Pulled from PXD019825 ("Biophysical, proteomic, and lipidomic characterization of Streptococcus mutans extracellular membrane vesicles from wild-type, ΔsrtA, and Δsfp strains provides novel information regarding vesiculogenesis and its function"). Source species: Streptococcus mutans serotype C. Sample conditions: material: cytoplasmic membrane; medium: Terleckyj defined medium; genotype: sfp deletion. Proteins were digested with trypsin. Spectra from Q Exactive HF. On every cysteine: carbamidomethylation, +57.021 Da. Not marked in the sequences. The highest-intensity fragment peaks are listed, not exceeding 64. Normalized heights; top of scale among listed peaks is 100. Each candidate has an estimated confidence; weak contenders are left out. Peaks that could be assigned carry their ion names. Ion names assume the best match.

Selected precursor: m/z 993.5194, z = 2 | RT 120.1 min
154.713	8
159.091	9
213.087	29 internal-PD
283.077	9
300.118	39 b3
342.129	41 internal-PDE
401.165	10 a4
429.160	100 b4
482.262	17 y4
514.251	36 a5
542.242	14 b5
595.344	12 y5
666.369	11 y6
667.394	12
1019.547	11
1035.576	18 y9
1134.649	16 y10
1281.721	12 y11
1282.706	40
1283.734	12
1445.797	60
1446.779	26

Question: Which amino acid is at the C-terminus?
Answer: K, that is, lysine.

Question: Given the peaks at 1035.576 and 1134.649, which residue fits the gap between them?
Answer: The residue mass of valine (V) is 99.068, which matches the gap of 99.073.

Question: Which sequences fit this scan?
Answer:
1) SPDEIYFVQQLALATYK | 99%

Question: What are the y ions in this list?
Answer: y4, y5, y6, y9, y10 and y11.

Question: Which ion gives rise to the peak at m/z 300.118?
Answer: Assignment for m/z 300.118: b3, i.e. the first 3 residues (SPD), charge 1+.

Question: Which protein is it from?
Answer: DUF4071 domain-containing protein (SMU_606, Q8DV93), residues 223 to 239.

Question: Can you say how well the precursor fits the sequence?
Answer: Against the calculated m/z of 993.5146, the error is +4.9 ppm.